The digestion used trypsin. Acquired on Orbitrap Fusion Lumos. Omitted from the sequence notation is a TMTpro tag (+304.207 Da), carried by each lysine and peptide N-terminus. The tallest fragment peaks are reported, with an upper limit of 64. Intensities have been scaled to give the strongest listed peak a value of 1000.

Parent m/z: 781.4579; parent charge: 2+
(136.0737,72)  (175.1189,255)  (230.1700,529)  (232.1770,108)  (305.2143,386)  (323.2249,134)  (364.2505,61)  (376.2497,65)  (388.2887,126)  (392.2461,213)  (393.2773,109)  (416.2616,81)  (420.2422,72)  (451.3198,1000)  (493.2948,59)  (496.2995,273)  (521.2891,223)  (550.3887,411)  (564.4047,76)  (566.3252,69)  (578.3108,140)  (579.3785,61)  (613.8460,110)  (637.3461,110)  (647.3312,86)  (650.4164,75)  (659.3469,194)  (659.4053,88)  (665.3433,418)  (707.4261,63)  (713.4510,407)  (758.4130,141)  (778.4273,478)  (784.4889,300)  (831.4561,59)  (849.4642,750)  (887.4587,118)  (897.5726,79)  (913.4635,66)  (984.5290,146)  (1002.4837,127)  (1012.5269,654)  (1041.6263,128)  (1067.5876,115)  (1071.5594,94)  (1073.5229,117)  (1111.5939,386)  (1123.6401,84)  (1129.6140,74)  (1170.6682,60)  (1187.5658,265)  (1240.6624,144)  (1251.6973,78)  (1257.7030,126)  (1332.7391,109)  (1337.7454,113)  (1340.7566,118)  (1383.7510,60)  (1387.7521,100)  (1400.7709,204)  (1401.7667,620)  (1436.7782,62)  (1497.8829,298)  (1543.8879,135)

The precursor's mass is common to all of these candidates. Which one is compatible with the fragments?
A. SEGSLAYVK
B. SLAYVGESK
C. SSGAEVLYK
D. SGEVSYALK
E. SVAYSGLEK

Answer: A (SEGSLAYVK).

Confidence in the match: 99%
Fragment assignments: 451.3198: y1, 550.3887: y2, 713.4510: y3, 784.4889: y4, 897.5726: y5, 1041.6263: y7, 1170.6682: y8, 392.2461: b1, 521.2891: b2, 578.3108: b3, 665.3433: b4, 778.4273: b5, 849.4642: b6, 1012.5269: b7, 1111.5939: b8, 647.3312: b4-H2O, 831.4561: b6-H2O, 364.2505: a1, 493.2948: a2, 637.3461: a4, 984.5290: a7, 136.0737: imm(Y), 305.2143: intact tag